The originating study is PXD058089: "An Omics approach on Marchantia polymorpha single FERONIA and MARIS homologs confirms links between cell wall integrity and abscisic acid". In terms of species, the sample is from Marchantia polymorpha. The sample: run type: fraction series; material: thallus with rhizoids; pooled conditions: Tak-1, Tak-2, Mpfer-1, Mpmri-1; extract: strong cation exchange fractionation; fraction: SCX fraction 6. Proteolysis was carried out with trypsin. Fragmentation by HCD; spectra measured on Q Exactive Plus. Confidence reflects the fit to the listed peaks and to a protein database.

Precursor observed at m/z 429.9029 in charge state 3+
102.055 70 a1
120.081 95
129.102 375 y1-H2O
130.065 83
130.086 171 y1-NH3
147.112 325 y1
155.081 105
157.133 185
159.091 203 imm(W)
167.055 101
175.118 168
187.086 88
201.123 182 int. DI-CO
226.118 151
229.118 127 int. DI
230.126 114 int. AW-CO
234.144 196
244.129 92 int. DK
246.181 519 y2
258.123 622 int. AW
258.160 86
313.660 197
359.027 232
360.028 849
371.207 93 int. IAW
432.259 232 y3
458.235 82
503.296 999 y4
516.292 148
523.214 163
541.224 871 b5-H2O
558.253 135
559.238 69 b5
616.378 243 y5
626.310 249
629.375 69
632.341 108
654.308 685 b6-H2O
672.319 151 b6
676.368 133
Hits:
#1 EADKDIIAWVK [99%]
Formula: C59H94N14O18
Cleavages seen: 6 of 10
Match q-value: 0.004
Order not fixed by the main ion series: E1-D5